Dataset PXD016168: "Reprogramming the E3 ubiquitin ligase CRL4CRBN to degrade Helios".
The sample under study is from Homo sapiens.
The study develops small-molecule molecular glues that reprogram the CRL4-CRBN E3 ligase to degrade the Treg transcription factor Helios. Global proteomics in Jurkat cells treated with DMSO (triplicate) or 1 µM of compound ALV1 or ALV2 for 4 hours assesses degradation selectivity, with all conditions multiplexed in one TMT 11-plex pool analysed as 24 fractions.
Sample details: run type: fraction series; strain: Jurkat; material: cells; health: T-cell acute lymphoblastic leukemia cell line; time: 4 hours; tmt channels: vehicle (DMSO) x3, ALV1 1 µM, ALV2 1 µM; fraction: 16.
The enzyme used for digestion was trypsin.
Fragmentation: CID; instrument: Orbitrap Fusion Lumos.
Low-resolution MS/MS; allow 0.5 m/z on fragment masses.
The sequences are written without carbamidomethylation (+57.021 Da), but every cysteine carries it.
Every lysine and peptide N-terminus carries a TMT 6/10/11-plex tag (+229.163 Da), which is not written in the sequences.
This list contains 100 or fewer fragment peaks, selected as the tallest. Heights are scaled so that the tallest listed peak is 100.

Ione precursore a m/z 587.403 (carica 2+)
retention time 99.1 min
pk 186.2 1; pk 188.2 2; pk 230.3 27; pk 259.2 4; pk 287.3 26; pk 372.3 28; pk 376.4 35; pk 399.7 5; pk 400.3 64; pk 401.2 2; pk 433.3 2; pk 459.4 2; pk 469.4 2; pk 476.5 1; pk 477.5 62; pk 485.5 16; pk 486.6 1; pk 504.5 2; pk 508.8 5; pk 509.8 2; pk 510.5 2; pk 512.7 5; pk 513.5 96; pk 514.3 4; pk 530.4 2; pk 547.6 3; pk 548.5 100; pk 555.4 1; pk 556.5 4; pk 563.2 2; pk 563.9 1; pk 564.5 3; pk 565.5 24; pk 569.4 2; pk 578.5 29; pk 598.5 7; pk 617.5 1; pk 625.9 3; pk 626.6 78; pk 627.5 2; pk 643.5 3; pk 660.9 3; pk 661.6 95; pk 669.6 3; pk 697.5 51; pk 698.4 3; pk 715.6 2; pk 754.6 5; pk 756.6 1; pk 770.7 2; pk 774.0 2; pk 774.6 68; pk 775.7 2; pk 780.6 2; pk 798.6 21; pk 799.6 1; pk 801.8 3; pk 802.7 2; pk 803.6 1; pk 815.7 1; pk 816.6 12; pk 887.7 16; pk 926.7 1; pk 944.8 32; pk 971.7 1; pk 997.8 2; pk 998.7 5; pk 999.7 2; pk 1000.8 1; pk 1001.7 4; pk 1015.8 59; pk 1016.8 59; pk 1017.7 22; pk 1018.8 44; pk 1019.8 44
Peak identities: 376.4 = y1 +K, 477.5 = y2 +T, 548.5 = y3 +A, 661.6 = y4 +L, 774.6 = y5 +L, 887.7 = y6 +L, 287.3 = b1 +G, 400.3 = b2 +L, 513.5 = b3 +L, 626.6 = b4 +L, 697.5 = b5 +A, 798.6 = b6 +T, 459.4 = y2-H2O, 530.4 = y3-H2O, 643.5 = y4-H2O, 780.6 = b6-H2O, 259.2 = a1, 372.3 = a2, 485.5 = a3, 598.5 = a4, 669.6 = a5, 770.7 = a6, 578.5 = precursor-H2O++, 401.2 = b2 iso1, 514.3 = b3 iso1, 627.5 = b4 iso1, 698.4 = b5 iso1, 775.7 = y5 iso1, 799.6 = b6 iso1
Ranking:
- GLLLATK	0.99
PTMs: only the fixed ones
Matched intensity: 67%
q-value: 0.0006
Protein match: E3 ubiquitin-protein ligase BRE1B (RNF40, O75150)
Protein positions: 414-420
Observed mass: 1172.791 Da